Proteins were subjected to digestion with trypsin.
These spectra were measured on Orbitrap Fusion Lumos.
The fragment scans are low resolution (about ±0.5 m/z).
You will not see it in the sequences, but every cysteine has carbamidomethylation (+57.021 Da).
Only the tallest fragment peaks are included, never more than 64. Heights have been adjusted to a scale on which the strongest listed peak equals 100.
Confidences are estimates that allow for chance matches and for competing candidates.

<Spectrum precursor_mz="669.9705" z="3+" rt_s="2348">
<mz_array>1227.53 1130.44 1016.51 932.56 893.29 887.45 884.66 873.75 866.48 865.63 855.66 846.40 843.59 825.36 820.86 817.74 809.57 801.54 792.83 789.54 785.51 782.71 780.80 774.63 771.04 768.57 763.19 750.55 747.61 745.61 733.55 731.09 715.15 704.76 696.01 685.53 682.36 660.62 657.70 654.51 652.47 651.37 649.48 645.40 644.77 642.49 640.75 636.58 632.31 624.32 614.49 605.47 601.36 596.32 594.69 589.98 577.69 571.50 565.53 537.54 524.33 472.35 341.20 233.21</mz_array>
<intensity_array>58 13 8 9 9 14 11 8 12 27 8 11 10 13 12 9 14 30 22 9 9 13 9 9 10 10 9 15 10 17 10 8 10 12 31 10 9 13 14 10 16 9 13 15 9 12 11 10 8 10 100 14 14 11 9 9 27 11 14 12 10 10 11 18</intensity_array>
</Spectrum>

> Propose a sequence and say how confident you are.
1. FIQQTYPGGESQAEHCR (very high, 99%)

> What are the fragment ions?
472.35 -> y3, 601.36 -> y4, 887.45 -> y7, 1016.51 -> y8, 537.54 -> y9^2, 1130.44 -> y10, 1227.53 -> y11, 614.49 -> y11^2, 696.01 -> y12^2, 233.21 -> a2

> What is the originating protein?
Programmed cell death 6-interacting protein isoform X1 (PDCD6IP, A0ABM5GQJ2), residues 27 to 43.

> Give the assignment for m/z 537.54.
Peak m/z 537.54 -> y9^2: the last 9 residues (GESQAEHCR), charge 2+.

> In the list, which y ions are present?
y3, y4, y7, y8, y9, y10, y11 and y12.

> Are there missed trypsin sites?
Missed sites: 0.